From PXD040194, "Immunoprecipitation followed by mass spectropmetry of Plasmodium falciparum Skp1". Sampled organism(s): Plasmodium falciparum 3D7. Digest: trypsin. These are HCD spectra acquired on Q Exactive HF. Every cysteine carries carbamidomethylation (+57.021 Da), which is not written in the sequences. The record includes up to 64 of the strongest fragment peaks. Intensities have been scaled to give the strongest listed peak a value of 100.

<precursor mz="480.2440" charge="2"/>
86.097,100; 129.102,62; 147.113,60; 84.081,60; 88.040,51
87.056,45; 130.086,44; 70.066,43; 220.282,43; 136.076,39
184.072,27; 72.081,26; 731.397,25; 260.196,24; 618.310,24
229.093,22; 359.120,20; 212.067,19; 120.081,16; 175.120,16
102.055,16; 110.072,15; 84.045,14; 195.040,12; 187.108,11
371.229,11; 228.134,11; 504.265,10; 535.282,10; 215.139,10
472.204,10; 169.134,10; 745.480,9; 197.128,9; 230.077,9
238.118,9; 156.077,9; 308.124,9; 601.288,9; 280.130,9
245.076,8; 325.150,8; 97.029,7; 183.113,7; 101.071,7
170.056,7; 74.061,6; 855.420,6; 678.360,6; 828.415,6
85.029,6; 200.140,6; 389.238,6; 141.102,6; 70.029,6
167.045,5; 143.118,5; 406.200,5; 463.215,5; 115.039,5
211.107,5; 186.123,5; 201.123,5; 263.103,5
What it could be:
* NNLNDEIK, low, 50%
* NNINDEIK, low, 50%
The sequence fits with Ile and with Leu.
Fragment annotation, assuming the first:
86.097,100 imm L/I; 129.102,62 y1-H2O; 147.113,60 y1; 84.081,60 imm K-NH3; 88.040,51 imm D
87.056,45 a1; 130.086,44 y1-NH3; 70.066,43 none; 220.282,43 none; 136.076,39 none
184.072,27 none; 72.081,26 none; 731.397,25 y6; 260.196,24 y2; 618.310,24 y5
229.093,22 b2; 359.120,20 int. NDE; 212.067,19 b2-NH3; 120.081,16 none; 175.120,16 none
102.055,16 imm E; 110.072,15 none; 84.045,14 imm E-H2O; 195.040,12 none; 187.108,11 none
371.229,11 y3-H2O; 228.134,11 none; 504.265,10 y4; 535.282,10 none; 215.139,10 none
472.204,10 int. LNDE; 169.134,10 none; 745.480,9 none; 197.128,9 none; 230.077,9 none
238.118,9 none; 156.077,9 none; 308.124,9 none; 601.288,9 y5-NH3; 280.130,9 none
245.076,8 none; 325.150,8 b3-NH3; 97.029,7 none; 183.113,7 none; 101.071,7 none
170.056,7 none; 74.061,6 none; 855.420,6 none; 678.360,6 none; 828.415,6 y7-NH3
85.029,6 none; 200.140,6 none; 389.238,6 y3; 141.102,6 none; 70.029,6 none
167.045,5 none; 143.118,5 none; 406.200,5 none; 463.215,5 none; 115.039,5 none
211.107,5 none; 186.123,5 none; 201.123,5 none; 263.103,5 none